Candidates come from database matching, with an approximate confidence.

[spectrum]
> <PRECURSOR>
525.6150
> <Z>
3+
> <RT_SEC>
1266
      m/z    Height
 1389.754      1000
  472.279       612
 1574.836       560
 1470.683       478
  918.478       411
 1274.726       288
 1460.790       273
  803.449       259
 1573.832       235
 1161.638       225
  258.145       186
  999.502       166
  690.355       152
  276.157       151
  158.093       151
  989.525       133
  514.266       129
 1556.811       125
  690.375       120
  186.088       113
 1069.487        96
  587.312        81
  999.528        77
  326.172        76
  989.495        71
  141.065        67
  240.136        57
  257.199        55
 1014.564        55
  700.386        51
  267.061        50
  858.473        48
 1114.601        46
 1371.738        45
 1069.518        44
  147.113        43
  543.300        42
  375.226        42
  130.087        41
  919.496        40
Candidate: NADLFRGTLDPVEK [0.99]
Calculated monoisotopic mass: 1573.8100 Da; Cleavages seen: 12 of 13; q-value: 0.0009; Protein match: Heat shock cognate 71 kDa protein (HSPA8, P11142)
Peak assignments: 130.087 -> y1-NH3, 147.113 -> y1, 158.093 -> a2, 186.088 -> b2, 258.145 -> y2-H2O, 276.157 -> y2, 326.172 -> internal LDP, 375.226 -> y3, 472.279 -> y4, 587.312 -> y5, 700.386 -> y6, 858.473 -> y8, 1014.564 -> y9, 1161.638 -> y10, 1274.726 -> y11, 1371.738 -> y12-H2O, 1389.754 -> y12, 1460.790 -> y13, 1574.836 -> precursor

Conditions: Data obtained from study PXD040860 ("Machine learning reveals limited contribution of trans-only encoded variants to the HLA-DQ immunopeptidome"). In terms of species, the sample is from Homo sapiens. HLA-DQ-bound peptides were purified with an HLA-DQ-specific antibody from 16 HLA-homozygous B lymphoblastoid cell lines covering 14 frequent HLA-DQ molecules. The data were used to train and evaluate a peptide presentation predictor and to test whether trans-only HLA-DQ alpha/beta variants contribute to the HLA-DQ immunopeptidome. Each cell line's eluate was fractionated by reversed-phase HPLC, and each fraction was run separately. The analysis was done without digesting the sample with a protease. Measurements were performed with TripleTOF 5600 as the instrument.